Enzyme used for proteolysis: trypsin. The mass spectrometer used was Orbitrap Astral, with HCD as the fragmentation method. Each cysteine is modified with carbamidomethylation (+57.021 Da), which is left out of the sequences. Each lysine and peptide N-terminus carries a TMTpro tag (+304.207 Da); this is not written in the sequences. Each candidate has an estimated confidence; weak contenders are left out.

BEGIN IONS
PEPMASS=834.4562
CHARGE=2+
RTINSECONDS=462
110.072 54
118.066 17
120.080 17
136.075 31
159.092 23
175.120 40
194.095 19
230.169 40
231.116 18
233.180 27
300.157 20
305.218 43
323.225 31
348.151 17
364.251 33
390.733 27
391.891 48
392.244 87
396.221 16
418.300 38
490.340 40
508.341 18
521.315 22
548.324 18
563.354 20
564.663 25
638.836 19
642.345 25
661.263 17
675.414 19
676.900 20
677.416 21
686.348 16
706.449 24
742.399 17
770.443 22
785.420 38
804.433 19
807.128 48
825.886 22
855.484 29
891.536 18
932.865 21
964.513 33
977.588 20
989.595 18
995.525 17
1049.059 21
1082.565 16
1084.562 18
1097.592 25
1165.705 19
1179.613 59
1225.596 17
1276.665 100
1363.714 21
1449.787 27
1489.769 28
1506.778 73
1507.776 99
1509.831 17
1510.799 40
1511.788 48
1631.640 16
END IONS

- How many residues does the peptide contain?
  13 residues long.

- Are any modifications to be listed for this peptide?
  Negative.

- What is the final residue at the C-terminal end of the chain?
  Arginine, symbol R.

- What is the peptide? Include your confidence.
  SPPSAGYLVMVSR, very high, 99%

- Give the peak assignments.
  imm(Y) 136.075, y1 175.120, a1 364.251, b1 392.244, y12^2+ 638.836, b7 964.513, y9 995.525, y10 1082.565, y11 1179.613, y12 1276.665

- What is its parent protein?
  Chondroitin sulfate proteoglycan 4 (CSPG4, Q6UVK1), residues 1280 to 1292.

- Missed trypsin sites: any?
  Missed sites: 0.